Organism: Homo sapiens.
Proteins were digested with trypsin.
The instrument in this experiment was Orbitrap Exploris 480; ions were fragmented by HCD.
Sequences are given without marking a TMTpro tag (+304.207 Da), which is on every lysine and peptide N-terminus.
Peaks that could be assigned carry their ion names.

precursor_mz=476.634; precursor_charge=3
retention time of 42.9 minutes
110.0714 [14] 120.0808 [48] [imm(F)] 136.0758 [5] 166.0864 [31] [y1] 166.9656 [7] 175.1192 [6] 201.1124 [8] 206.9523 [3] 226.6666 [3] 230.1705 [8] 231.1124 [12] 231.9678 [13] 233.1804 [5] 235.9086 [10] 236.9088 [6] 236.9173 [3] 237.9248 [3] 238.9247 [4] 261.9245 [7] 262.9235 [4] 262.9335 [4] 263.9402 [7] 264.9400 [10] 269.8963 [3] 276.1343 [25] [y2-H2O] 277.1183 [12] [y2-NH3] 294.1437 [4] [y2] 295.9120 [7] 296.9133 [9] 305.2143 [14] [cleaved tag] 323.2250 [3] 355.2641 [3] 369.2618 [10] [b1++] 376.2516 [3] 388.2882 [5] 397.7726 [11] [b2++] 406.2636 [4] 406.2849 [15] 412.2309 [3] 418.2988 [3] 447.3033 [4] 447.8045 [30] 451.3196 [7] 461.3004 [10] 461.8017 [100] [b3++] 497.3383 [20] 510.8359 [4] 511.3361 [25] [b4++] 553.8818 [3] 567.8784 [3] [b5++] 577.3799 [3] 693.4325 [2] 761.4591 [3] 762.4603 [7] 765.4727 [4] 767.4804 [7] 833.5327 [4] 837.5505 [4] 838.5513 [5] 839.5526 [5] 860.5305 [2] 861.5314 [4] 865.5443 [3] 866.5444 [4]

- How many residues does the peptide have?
  Residues: 7.

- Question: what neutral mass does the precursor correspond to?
  1426.880 Da, which is the difference m/z − 1.00728 multiplied by 3.

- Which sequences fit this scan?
  KGQVIQF
Confidence: very high, 99%